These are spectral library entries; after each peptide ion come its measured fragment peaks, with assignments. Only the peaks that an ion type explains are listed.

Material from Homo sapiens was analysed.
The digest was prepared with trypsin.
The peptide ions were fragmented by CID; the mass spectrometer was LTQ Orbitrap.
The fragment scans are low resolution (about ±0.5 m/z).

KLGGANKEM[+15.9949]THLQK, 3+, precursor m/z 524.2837
722.14 = 1.00 y13++
713.18 = 0.35 b13++
704.33 = 0.11 b13-NH3++ or b13-H2O++
665.64 = 0.57 y12++
656.72 = 0.25 y12-H2O++ or y12-NH3++
648.87 = 0.14 b12++
627.38 = 0.03 y5+ 13C
626.34 = 0.06 y5+
592.36 = 0.06 b11++
506.95 = 0.23 y8-H2O++
Match confidence: secure, 99%

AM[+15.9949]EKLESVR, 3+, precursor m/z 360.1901
504.48 = 0.84 y8++
490.17 = 0.26 y4+
430.96 = 1.00 y7++
354.41 = 0.44 parent-H2O+++
350.67 = 0.76 b6-H2O++
348.25 = 0.95 b3+
274.11 = 0.17 y2+
246.00 = 0.87 y4++
175.04 = 0.19 y1+
Match confidence: secure, 98%

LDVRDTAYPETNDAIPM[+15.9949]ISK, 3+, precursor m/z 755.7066
1331.75 = 0.04 y12+
1160.75 = 0.04 b10+
1016.85 = 0.15 b18++
1005.65 = 0.03 y9+ 13C
1004.58 = 0.04 y9+
935.68 = 0.14 b8+ 13C
934.53 = 0.52 b8+
890.48 = 0.12 y8+
837.87 = 0.67 b15++
828.96 = 0.22 b15-H2O++
781.35 = 0.14 b14++
775.52 = 0.10 y7+
746.26 = 0.09 b13++
704.56 = 0.07 y6+
666.56 = 0.69 y12++
657.56 = 0.15 y12-H2O++
631.50 = 0.08 b11++
592.47 = 0.17 y5+ 13C
591.35 = 1.00 y5+
Match confidence: secure, 99%